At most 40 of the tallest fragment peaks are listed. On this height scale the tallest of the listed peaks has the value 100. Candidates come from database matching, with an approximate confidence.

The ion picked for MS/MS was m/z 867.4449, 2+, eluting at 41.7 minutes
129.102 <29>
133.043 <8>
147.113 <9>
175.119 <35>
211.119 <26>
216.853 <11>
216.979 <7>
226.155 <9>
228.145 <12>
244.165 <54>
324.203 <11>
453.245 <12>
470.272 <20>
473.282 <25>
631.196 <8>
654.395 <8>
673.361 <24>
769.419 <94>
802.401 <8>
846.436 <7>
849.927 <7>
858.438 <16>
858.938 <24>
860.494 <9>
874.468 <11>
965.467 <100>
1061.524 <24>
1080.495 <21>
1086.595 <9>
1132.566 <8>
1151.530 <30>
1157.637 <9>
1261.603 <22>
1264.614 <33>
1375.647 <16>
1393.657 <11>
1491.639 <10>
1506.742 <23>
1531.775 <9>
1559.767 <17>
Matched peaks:
y1: 175.119
y4: 473.282
y6: 673.361
y7: 802.401
y8: 965.467
y9: 1080.495
y10: 1151.530
y11: 1264.614
y12: 1393.657
y13: 1506.742
b2: 228.145
b4: 470.272
b6: 654.395
b7: 769.419
b9: 1061.524
b10: 1132.566
b11: 1261.603
b12: 1375.647
b14: 1559.767
b2-17: 211.119
b3-17: 324.203
b4-17: 453.245
a14: 1531.775
p-18^2: 858.438
p-18^2 iso1: 858.938
Candidate sequences:
- ARLELADYEAENLAR 99%
Modified residues: none
Chemical formula: C74H120N22O26
Cleavages seen: 12 of 14
Taxon: Homo sapiens
Order not shown by the fragments: A1-R2, L13-A14

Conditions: The sample was prepared from Homo sapiens. Conditions of this sample: material: right atrium biopsy; clinical group: mitral valve regurgitation; fraction: 1. Protein digestion was performed with trypsin. Run on Q Exactive, fragmented with HCD.